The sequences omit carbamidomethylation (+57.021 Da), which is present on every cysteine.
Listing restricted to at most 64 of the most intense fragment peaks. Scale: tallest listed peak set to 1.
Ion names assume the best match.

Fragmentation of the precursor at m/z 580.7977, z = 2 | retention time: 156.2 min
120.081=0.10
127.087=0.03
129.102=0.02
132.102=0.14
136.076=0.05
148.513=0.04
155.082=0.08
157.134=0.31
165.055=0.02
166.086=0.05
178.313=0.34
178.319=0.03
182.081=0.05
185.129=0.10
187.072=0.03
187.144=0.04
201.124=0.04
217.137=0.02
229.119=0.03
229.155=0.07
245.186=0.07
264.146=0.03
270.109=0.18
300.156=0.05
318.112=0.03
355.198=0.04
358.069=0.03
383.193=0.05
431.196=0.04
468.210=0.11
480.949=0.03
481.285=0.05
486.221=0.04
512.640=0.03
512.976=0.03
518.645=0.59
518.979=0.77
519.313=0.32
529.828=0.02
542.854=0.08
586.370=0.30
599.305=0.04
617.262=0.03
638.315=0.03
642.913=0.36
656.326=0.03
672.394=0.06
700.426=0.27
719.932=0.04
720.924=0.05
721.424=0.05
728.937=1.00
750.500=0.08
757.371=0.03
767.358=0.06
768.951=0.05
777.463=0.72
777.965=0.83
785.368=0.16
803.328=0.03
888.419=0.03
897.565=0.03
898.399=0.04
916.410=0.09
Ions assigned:
- 132.102: y1
- 187.072: b2
- 245.186: y2
- 300.156: b3
- 468.210: b5-H2O
- 486.221: b5
- 599.305: b6
- 638.315: b7-H2O
- 656.326: b7
- 757.371: a8
- 767.358: b8-H2O
- 785.368: b8
- 888.419: a9
- 898.399: b9-H2O
- 916.410: b9
ID: EGIADLGEMIL
Confidence: 0.90
Modifications: none; Explained intensity: 11%; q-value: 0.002; Cleavage: one end was not made by the enzyme; Residues the ladder does not order: E1-G2, A4-D5

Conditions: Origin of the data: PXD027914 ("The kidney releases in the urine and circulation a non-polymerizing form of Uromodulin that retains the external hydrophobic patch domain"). The biological source of the sample is Homo sapiens. The sample: method: Orbitrap Fusion Lumos, chymotrypsin digest, EThcD. The protease here was chymotrypsin. The spectra were recorded with HCD fragmentation.